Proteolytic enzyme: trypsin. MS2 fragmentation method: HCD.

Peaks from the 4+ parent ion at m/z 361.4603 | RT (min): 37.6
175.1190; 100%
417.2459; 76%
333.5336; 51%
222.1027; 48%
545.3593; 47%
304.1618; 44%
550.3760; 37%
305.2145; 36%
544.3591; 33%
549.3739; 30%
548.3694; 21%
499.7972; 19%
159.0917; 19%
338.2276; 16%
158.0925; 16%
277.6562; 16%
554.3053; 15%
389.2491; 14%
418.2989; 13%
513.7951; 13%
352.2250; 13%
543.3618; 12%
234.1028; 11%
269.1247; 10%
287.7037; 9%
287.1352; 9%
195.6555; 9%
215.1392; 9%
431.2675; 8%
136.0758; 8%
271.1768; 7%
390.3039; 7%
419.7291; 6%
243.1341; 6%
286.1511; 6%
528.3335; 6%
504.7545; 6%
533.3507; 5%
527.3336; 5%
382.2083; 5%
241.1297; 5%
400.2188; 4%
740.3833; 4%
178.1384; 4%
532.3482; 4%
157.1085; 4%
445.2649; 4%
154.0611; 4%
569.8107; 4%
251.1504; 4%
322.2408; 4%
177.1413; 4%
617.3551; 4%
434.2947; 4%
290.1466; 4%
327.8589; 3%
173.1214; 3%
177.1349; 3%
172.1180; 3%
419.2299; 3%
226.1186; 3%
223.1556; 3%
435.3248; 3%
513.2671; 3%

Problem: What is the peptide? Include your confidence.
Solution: [TMTpro]-LREWHLER
Assignment confidence: 0.99
Close rivals: none found

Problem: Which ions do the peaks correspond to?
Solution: 157.1085 is y1-H2O, 158.0925 is y1-NH3, 159.0917 is imm W, 175.1190 is y1, 215.1392 is int(LE-CO), 223.1556 is int(HL-CO), 243.1341 is int(LE), 251.1504 is int(HL), 277.6562 is y4^2+, 286.1511 is y2-H2O, 287.1352 is y2-NH3, 287.7037 is b2^2+, 304.1618 is y2, 305.2145 is intact tag, 352.2250 is b3^2+, 390.3039 is a1, 400.2188 is y3-NH3, 417.2459 is y3, 418.2989 is b1, 445.2649 is b4^2+, 504.7545 is y7-NH3^2+, 513.2671 is y7^2+, 513.7951 is b5^2+, 554.3053 is y4, 740.3833 is y5

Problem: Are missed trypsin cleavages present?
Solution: The count is 1, after R2.

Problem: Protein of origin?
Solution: Small ribosomal subunit protein mS27 (Mrps27, Q8BK72), residues 380 to 387.

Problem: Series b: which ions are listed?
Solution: b1, b2, b3, b4 and b5.

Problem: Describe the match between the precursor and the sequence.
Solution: m/z (calc) = 361.4601; error = +0.4 ppm.